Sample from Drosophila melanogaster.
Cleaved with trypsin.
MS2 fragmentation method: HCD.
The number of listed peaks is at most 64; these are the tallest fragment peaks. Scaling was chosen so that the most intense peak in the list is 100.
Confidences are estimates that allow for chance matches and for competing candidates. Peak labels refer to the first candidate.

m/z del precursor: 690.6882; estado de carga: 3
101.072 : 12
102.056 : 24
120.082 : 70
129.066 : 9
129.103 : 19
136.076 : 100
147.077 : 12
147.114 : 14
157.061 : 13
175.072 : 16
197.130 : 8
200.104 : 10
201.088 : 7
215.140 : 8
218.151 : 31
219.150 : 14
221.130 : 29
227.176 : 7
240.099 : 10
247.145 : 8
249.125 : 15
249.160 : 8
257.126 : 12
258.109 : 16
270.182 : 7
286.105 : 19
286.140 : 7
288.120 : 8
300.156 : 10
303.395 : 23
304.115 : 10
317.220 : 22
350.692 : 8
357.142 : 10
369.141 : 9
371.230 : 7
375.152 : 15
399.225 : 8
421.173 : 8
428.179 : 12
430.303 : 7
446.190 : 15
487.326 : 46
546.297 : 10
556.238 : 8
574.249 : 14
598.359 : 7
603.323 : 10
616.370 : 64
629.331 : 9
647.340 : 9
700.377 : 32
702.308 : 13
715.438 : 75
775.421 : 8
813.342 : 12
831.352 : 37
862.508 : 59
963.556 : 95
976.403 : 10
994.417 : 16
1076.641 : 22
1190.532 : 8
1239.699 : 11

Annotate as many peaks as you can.
101.072 -> imm. Q | 102.056 -> imm. E | 120.082 -> imm. F | 129.103 -> y1-18 | 136.076 -> imm. Y | 147.077 -> a2 | 147.114 -> y1 | 157.061 -> b2-18 | 175.072 -> b2 | 197.130 -> int. IT-18 | 200.104 -> int. AQ | 201.088 -> int. EA | 215.140 -> int. IT | 218.151 -> y2 | 219.150 -> int. FV-28 | 221.130 -> int. TF-28 | 240.099 -> int. QE-18 | 247.145 -> int. FV | 249.125 -> int. TF | 257.126 -> int. QQ | 258.109 -> int. QE | 270.182 -> int. GLV | 286.105 -> b3-18 | 286.140 -> int. VEG | 288.120 -> int. SEA | 300.156 -> int. EGL | 304.115 -> b3 | 317.220 -> y3 | 357.142 -> b4-18 | 375.152 -> b4 | 399.225 -> int. VEGL | 421.173 -> int. QEY | 428.179 -> b5-18 | 430.303 -> y4 | 446.190 -> b5 | 487.326 -> y5 | 556.238 -> b6-18 | 574.249 -> b6 | 598.359 -> y6-18 | 616.370 -> y6 | 702.308 -> b7 | 715.438 -> y7 | 813.342 -> b8-18 | 831.352 -> b8 | 862.508 -> y8 | 963.556 -> y9 | 976.403 -> b9-18 | 994.417 -> b9 | 1076.641 -> y10 | 1190.532 -> b11-18 | 1239.699 -> y11

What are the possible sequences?
SSEAAQQEYITFVEGLVAK (0.99)